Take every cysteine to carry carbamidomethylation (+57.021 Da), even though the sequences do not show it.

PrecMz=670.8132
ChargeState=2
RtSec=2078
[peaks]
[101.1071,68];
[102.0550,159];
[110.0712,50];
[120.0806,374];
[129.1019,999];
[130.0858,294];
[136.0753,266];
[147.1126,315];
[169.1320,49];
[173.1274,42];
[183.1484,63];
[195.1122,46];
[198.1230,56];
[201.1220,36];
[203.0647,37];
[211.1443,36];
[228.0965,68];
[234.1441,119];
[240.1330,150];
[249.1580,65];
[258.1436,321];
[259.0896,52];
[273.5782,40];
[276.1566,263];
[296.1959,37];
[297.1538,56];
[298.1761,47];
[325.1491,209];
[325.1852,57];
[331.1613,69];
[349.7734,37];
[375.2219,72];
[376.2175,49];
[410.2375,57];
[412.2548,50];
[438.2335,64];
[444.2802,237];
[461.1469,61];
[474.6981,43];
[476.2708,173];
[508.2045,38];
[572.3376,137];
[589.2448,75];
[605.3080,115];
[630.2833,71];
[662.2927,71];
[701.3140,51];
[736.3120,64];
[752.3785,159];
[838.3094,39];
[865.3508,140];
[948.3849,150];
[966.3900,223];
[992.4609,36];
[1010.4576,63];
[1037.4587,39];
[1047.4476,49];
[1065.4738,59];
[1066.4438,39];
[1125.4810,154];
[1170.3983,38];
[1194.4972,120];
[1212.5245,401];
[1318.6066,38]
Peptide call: KSDEEFETVEK - 0.99
Modified residues: none
Molecular formula: C57H89N13O24
From protein: PARP (MEDL_31155, A0A8S3S6V7)
Precursor neutral mass: 1339.612 Da
Identified fragments:
m/z 101.11: a1
m/z 102.06: E immonium
m/z 120.08: F immonium
m/z 129.10: y1-H2O
m/z 130.09: y1-NH3
m/z 147.11: y1
m/z 173.13: internal TV-CO
m/z 198.12: b2-H2O
m/z 201.12: internal TV
m/z 203.06: internal SD
m/z 258.14: y2-H2O
m/z 259.09: internal EE
m/z 276.16: y2
m/z 331.16: b3
m/z 375.22: y3
m/z 461.15: internal SDEE
m/z 474.70: b8-H2O²⁺
m/z 476.27: y4
m/z 589.24: b5
m/z 605.31: y5
m/z 662.29: precursor-NH3²⁺
m/z 736.31: b6
m/z 752.38: y6
m/z 865.35: b7
m/z 948.38: b8-H2O
m/z 966.39: b8
m/z 992.46: y8-H2O
m/z 1010.46: y8
m/z 1047.45: b9-H2O
m/z 1065.47: b9
m/z 1125.48: y9
m/z 1194.50: b10
m/z 1212.52: y10

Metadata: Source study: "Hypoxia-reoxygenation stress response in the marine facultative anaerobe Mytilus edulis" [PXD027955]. The sample was taken from Mytilus edulis. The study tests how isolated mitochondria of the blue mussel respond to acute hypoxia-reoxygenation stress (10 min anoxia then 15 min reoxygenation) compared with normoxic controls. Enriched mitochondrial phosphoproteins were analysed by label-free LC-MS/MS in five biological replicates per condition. The sample: material: digestive gland mitochondria; extract: phosphoprotein enrichment; treatment: normoxic control. Digestion: trypsin. The experiment used Q Exactive as its mass spectrometer.